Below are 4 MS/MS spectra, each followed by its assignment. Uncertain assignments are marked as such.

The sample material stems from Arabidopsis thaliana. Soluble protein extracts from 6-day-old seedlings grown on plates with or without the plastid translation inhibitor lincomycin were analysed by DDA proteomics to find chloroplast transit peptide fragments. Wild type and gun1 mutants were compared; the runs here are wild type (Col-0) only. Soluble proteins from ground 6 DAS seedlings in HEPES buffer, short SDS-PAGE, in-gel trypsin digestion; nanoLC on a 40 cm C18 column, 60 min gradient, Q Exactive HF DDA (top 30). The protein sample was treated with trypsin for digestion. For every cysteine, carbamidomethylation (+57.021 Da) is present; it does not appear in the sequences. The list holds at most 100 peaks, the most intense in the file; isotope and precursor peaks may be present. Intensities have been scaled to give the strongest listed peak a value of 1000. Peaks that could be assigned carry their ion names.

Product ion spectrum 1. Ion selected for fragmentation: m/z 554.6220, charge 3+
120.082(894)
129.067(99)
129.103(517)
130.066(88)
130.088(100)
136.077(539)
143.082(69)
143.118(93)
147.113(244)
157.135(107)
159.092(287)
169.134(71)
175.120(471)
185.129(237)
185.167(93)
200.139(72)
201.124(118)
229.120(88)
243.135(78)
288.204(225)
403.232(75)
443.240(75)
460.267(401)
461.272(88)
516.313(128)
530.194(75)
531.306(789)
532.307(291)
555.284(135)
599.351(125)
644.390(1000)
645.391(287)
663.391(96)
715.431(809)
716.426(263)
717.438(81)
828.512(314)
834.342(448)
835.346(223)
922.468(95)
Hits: none found
Neutral mass: 1660.844 Da

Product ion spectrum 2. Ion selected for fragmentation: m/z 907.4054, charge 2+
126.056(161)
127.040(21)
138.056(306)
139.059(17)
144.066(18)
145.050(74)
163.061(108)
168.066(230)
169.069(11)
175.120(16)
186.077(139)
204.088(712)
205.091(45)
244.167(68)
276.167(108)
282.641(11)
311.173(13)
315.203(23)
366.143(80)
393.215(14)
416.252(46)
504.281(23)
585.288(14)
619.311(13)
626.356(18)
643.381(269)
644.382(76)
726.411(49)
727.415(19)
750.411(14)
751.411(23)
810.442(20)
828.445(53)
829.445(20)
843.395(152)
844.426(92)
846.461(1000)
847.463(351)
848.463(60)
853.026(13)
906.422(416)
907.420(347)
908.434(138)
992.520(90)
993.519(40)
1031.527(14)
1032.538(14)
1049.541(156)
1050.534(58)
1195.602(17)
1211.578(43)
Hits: no reliable match
Neutral mass: 1812.796 Da

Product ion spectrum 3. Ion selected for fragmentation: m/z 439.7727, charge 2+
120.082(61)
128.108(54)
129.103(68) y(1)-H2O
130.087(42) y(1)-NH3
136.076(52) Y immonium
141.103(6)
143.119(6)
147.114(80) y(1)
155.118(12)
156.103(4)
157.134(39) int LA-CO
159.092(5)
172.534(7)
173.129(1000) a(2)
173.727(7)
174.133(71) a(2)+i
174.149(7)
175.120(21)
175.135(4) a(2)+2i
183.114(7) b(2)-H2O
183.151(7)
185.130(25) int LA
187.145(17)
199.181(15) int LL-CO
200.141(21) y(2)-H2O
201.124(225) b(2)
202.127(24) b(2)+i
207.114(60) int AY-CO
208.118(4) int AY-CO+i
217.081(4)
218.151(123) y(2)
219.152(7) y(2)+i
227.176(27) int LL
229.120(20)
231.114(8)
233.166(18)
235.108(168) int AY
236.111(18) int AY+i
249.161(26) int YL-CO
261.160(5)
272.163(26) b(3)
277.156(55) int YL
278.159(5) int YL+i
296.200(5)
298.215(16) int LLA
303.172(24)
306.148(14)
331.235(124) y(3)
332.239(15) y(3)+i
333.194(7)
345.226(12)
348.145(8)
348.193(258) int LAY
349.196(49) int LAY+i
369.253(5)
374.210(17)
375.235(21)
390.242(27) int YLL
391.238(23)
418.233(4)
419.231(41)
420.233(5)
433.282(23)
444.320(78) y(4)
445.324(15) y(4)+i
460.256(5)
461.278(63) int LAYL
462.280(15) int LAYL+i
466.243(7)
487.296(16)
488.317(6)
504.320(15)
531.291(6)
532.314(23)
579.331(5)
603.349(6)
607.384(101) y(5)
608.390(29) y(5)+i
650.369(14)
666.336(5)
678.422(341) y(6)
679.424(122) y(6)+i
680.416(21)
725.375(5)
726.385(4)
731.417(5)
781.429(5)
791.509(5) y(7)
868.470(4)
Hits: {"SLAYLLAK": 0.95}
Modifications: none
Bond coverage: 7 of 7
Neutral mass: 877.531 Da

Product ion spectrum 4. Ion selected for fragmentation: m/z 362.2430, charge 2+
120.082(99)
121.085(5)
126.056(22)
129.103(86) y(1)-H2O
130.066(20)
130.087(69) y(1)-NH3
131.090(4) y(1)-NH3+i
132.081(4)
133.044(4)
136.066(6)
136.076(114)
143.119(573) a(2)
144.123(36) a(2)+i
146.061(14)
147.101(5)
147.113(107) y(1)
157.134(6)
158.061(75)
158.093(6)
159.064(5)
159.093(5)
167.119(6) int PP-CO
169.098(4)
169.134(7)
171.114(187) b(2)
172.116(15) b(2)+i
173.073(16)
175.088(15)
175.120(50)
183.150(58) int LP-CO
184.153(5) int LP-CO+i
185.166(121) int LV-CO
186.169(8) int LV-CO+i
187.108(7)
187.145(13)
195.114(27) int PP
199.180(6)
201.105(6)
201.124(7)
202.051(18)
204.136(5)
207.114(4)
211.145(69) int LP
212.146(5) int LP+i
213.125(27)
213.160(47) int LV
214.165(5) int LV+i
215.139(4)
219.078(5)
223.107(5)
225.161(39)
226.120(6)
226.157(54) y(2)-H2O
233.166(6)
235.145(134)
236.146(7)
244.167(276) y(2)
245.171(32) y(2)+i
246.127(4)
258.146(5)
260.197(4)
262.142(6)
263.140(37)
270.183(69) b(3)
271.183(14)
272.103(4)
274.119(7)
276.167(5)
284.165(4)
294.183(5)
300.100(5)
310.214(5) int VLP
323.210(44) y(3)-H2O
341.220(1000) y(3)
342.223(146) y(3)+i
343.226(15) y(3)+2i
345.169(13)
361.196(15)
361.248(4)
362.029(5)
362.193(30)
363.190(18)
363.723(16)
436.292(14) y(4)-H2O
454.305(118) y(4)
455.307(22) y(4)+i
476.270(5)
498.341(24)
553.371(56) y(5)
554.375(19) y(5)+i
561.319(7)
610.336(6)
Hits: {"GLVLPPK": 0.85, "something unlisted": 0.15}
Modifications: none
Bond coverage: 5 of 6
Neutral mass: 722.471 Da